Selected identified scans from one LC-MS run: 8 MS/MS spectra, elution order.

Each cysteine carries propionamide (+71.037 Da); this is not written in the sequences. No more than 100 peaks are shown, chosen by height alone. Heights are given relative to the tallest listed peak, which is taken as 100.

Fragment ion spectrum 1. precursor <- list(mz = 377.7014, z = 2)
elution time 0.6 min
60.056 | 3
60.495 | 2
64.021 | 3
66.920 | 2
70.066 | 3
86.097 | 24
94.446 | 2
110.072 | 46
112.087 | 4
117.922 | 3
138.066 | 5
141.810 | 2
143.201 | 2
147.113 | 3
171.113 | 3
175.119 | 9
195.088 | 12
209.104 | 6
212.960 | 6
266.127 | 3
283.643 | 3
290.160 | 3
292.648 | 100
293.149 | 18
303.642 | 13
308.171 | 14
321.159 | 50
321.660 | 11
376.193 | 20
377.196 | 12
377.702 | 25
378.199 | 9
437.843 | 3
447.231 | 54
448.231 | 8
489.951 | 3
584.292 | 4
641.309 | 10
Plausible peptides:
1) LGHASNR (strong, 90%)
PTMs: none | Backbone bonds with an ion: 4 of 6 | Observed mass: 753.388 Da
Fragment assignments: immonium L/I = 86.097; immonium H = 110.072; immonium R-NH3 = 112.087; b2 = 171.113; y1 = 175.119; int(GH) = 195.088; int(HA) = 209.104; int(GHA) = 266.127; y5-H2O++ = 283.643; b3-H2O = 290.160; y5++ = 292.648; y5++ isotope = 293.149; b3 = 308.171; y6++ = 321.159; y6++ isotope = 321.660; prec++ = 377.702; y4 = 447.231; y4 isotope = 448.231; y5 = 584.292; y6 = 641.309

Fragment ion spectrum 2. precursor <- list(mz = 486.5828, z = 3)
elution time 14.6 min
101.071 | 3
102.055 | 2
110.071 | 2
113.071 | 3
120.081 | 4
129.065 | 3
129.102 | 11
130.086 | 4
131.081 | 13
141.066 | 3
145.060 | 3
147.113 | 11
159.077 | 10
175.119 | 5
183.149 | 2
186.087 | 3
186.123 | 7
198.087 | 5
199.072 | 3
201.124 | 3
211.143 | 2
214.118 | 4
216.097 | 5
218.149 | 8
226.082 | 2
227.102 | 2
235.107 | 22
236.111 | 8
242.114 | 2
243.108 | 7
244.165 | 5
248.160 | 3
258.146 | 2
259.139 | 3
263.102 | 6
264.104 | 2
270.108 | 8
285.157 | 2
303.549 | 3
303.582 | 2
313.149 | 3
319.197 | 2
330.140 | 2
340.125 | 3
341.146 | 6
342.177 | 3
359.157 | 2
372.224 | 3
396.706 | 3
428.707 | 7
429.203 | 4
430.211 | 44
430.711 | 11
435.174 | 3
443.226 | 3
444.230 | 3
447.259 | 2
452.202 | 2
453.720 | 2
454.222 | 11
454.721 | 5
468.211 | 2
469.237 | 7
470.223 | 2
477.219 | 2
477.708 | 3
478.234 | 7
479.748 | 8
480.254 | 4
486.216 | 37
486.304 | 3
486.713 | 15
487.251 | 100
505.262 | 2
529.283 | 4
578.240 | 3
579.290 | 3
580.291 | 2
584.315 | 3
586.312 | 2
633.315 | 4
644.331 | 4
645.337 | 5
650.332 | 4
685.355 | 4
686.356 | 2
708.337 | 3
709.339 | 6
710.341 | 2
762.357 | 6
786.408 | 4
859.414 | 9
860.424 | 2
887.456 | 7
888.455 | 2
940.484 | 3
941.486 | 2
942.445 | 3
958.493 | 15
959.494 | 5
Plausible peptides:
1) ASGANVATTTHQATK (very strong, 99%)
PTMs: none | Backbone bonds with an ion: 13 of 14 | Observed mass: 1456.727 Da
Fragment assignments: immonium Q = 101.071; immonium H = 110.071; y1-H2O = 129.102; y1-NH3 = 130.086; a2 = 131.081; b2-H2O = 141.066; y1 = 147.113; b2 = 159.077; b3-H2O = 198.087; b3 = 216.097; int(GAN) = 243.108; y2 = 248.160; int(ANV) = 285.157; y3 = 319.197; int(SGAN) = 330.140; int(GANV) = 342.177; y8++ = 444.230; y4 = 447.259; y9++ = 479.748; y9++ isotope = 480.254; y10++ = 529.283; y5 = 584.315; y11++ = 586.312; y13++ = 650.332; y6 = 685.355; y6 isotope = 686.356; y7 = 786.408; y8 = 887.456; y8 isotope = 888.455; y9-H2O = 940.484; y9-H2O isotope = 941.486; y9 = 958.493; y9 isotope = 959.494

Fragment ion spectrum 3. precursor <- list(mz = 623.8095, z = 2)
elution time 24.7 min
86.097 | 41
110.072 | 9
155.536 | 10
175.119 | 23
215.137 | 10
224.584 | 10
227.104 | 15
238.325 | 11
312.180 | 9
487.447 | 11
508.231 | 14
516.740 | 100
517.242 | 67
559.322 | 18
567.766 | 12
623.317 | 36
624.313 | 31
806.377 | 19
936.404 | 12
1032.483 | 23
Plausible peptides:
1) LTPEGHWNHR (strong, 90%)
PTMs: none | Backbone bonds with an ion: 4 of 9 | Observed mass: 1245.604 Da
Fragment assignments: immonium L/I = 86.097; immonium H = 110.072; y1 = 175.119; b2 = 215.137; int(PE) = 227.104; y2 = 312.180; y8-NH3++ = 508.231; y8++ = 516.740; y8++ isotope = 517.242; y6 = 806.377; y8 = 1032.483

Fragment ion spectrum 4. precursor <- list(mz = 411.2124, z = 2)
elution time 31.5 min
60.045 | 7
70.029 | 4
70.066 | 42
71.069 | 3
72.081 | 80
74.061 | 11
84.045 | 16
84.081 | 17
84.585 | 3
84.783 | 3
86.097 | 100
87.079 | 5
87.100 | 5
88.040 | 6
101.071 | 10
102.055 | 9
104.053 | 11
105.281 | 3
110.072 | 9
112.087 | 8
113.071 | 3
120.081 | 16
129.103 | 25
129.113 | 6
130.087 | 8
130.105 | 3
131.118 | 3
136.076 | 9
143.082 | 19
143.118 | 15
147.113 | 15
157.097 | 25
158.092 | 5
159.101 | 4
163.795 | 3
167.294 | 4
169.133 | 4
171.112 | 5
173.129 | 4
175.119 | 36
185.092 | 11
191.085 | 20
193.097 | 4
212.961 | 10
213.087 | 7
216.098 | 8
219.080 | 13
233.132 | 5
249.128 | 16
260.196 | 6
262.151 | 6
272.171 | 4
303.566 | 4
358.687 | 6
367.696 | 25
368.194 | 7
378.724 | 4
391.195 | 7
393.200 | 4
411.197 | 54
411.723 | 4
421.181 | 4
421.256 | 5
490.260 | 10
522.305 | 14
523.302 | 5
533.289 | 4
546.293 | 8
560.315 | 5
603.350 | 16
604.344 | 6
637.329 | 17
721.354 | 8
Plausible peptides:
1) SMLVESR (strong, 95%)
PTMs: none | Backbone bonds with an ion: 6 of 6 | Observed mass: 820.410 Da
Fragment assignments: a1 = 60.045; immonium V = 72.081; immonium E-H2O = 84.045; immonium L/I = 86.097; immonium L/I isotope = 87.100; immonium E = 102.055; immonium M = 104.053; immonium R-NH3 = 112.087; immonium R = 129.113; y1-NH3 = 158.092; y1 = 175.119; a2 = 191.085; b2 = 219.080; y2 = 262.151; y6-H2O++ = 358.687; y6++ = 367.696; y6++ isotope = 368.194; y3 = 391.195; y4 = 490.260; y5 = 603.350

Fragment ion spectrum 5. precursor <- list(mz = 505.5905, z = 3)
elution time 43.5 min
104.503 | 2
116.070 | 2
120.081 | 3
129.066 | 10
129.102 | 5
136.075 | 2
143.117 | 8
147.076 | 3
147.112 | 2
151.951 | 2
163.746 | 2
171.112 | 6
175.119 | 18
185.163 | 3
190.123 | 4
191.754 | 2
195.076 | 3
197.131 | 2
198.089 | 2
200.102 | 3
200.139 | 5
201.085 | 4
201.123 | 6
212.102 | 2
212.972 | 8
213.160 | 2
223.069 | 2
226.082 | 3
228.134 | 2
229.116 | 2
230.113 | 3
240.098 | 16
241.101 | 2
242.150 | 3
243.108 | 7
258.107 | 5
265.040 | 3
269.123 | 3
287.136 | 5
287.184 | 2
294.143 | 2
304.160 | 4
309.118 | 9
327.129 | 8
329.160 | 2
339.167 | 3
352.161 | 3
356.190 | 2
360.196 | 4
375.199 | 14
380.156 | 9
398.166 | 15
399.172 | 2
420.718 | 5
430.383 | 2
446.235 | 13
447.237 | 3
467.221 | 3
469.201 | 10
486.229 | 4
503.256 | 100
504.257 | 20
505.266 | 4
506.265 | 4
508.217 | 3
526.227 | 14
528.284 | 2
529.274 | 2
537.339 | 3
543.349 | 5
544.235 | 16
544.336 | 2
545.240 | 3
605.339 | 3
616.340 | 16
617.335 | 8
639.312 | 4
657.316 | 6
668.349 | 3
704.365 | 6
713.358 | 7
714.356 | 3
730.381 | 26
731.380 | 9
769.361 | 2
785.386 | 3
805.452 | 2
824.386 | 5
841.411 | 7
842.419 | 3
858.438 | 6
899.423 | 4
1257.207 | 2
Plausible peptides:
1) EQSAAGLQNLGAAER (very strong, 99%)
PTMs: none | Backbone bonds with an ion: 10 of 14 | Observed mass: 1513.750 Da
Fragment assignments: int(AG) = 129.066; int(GL-CO) = 143.117; int(GL) = 171.112; y1 = 175.119; int(AAG) = 200.102; int(NL-CO) = 200.139; int(AE) = 201.085; int(NL) = 228.134; a2 = 230.113; b2-H2O = 240.098; b2-H2O isotope = 241.101; int(LQ) = 242.150; int(QN) = 243.108; b2 = 258.107; y2-NH3 = 287.136; y2 = 304.160; b3-H2O = 327.129; int(LQN) = 356.190; y3 = 375.199; b4-H2O = 398.166; b4-H2O isotope = 399.172; y8-H2O++ = 420.718; y4 = 446.235; y4 isotope = 447.237; b5-H2O = 469.201; y5-NH3 = 486.229; y5 = 503.256; y5 isotope = 504.257; y5 2nd isotope = 505.266; b6-H2O = 526.227; b6 = 544.235; b6 isotope = 545.240; y6 = 616.340; b7-H2O = 639.312; b7 = 657.316; y7-NH3 = 713.358; y7-NH3 isotope = 714.356; y7 = 730.381; y7 isotope = 731.380; b8 = 785.386; y8-NH3 = 841.411; y8-NH3 isotope = 842.419; y8 = 858.438; b9 = 899.423

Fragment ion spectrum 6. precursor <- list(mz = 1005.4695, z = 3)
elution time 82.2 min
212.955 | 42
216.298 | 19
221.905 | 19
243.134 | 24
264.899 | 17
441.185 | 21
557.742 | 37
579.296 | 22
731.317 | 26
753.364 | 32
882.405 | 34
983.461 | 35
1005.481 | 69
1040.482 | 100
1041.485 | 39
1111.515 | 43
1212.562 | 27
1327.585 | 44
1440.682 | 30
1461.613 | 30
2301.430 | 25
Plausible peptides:
1) QVEVDAQQCM[+15.9949]LEILDTAGTEQFTAMR (strong, 90%)
PTMs: oxidation on M10 | Backbone bonds with an ion: 9 of 25 | Observed mass: 3013.387 Da
Fragment assignments: int(LE) = 243.134; y6 = 753.364; y7 = 882.405; y8 = 983.461; y9 = 1040.482; y9 isotope = 1041.485; y10 = 1111.515; y11 = 1212.562; y12 = 1327.585; y13 = 1440.682; b12 = 1461.613

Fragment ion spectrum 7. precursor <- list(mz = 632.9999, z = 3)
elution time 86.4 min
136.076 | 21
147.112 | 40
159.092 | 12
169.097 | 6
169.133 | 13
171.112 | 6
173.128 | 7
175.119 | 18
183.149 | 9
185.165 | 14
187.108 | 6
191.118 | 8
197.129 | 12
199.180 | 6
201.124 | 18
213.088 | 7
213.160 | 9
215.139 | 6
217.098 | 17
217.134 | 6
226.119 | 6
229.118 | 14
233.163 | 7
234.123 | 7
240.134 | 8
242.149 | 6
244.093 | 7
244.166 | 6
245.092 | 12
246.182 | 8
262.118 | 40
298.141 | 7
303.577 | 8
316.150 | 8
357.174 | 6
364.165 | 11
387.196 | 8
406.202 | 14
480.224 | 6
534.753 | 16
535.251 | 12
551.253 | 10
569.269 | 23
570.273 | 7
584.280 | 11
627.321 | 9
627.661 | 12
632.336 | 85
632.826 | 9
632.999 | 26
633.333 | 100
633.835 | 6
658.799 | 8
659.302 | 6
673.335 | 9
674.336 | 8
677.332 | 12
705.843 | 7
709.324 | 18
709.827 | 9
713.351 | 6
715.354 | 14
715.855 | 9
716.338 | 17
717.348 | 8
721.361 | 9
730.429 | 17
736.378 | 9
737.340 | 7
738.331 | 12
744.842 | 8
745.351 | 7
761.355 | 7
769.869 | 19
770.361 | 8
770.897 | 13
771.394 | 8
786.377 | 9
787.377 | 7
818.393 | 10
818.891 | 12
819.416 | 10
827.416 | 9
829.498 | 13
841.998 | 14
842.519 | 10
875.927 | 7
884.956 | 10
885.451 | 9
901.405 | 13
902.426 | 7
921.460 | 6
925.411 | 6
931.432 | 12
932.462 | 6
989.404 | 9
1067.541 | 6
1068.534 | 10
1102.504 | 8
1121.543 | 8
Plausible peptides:
1) KDINTTEEHVLEEIVK (very strong, 99%)
PTMs: none | Backbone bonds with an ion: 8 of 15 | Observed mass: 1895.978 Da
Fragment assignments: y1 = 147.112; b2-H2O = 226.119; y2 = 246.182; b9++ = 534.753; b9++ isotope = 535.251; b10++ = 584.280; prec-NH3+++ = 627.321; prec-NH3+++ isotope = 627.661; prec+++ = 632.999; y6 = 730.429; b13-NH3++ = 761.355; b13++ = 769.869; y13++ = 770.897; y13++ isotope = 771.394; y7 = 829.498; b15++ = 875.927; y15++ = 884.956; y15++ isotope = 885.451; b8 = 931.432

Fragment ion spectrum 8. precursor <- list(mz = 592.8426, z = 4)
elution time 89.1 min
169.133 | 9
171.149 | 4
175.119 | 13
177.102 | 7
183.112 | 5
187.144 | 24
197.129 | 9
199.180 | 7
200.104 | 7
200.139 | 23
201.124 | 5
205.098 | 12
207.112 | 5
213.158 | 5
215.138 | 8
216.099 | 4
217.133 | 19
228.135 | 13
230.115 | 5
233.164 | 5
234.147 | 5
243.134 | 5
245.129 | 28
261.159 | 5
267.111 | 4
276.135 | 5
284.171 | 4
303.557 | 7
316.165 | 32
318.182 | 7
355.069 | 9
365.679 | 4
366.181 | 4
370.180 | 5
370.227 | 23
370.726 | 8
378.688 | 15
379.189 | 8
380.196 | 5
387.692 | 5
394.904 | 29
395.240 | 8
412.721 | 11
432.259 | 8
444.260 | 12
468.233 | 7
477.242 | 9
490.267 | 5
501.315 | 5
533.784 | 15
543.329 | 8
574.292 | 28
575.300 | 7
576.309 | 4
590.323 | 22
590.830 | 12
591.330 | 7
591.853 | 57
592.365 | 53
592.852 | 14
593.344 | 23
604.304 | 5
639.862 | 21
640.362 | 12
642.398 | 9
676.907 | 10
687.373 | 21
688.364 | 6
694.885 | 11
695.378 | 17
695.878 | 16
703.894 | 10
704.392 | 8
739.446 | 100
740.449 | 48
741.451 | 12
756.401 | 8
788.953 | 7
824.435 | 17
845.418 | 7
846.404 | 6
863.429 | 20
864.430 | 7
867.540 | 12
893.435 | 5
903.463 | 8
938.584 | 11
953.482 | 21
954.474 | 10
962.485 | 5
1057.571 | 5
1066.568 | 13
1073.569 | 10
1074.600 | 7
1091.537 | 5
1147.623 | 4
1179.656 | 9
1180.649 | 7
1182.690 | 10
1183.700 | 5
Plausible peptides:
1) GFAQPVGVFLGIPFAKPPLGSLR (very strong, 99%)
PTMs: none | Backbone bonds with an ion: 14 of 22 | Observed mass: 2367.341 Da
Fragment assignments: y1 = 175.119; a2 = 177.102; b2 = 205.098; b3 = 276.135; int(PFA) = 316.165; int(FLG) = 318.182; y7++ = 370.227; y7++ isotope = 370.726; y11+++ = 394.904; y11+++ isotope = 395.240; y4 = 432.259; int(PFAK) = 444.260; y10++ = 543.329; y6 = 642.398; y13++ = 676.907; y7 = 739.446; y7 isotope = 740.449; y7 2nd isotope = 741.451; b8 = 756.401; y8 = 867.540; b9 = 903.463; y9 = 938.584; b11 = 1073.569; y11 = 1182.690; y11 isotope = 1183.700

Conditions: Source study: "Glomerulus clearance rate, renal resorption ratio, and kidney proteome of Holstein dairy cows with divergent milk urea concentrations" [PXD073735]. This sample is of Bos taurus origin. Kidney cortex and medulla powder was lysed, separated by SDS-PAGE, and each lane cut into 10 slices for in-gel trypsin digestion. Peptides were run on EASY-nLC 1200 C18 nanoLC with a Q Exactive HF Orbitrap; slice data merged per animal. Conditions of this sample: strain: German Holstein; material: kidney cortex and medulla; medium: total mixed ration, 15% crude protein. Proteolysis: trypsin. MS used: Q Exactive HF.